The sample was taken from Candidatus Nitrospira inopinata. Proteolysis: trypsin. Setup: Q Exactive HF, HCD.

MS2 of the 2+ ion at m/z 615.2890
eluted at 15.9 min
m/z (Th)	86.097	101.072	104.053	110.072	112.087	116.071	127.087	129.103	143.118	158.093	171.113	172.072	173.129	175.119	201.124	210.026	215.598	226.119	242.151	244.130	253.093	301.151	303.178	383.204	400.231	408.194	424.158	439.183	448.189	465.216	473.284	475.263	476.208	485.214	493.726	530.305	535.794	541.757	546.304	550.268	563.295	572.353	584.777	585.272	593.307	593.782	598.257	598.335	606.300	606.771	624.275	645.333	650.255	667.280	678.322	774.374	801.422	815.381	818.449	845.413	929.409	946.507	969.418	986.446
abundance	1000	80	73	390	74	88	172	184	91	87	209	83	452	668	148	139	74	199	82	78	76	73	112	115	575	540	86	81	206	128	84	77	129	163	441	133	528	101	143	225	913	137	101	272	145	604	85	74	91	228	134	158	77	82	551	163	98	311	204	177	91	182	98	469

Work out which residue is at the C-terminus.
Arginine, R.

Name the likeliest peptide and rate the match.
{"[+43.0058]-SIGNHDYPQR": 0.90}

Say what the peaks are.
- immonium L/I, 86.097
- y_4, 563.295
- y_1, 175.119
- y_3, 400.231
- y_5, 678.322
- y_6(2+), 408.194
- y_8, 986.446
- y_8(2+), 493.726
- immonium H, 110.072
- y_6, 815.381
- parent-17(2+), 606.771
- y_9(2+), 550.268
- int IG, 171.113
- b_2-18, 226.119
- y_8-17(2+), 485.214
- y_7(2+), 465.216
- y_3-17, 383.204
- y_2, 303.178
- y_9-17(2+), 541.757
- y_8-17, 969.418
- int IG-28, 143.118
- y_1-17, 158.093
- int GNHD, 424.158
- int GN, 172.072
- b_6, 667.280
- immonium Q, 101.072
- b_2, 244.130
- b_6-17, 650.255
- int HD, 253.093
- immonium R-17, 112.087
- b_3, 301.151

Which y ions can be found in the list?
y1, y2, y3, y4, y5, y6, y7, y8 and y9.

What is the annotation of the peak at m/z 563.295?
It is y_4 at m/z 563.295: the last 4 residues (YPQR), charge 1+.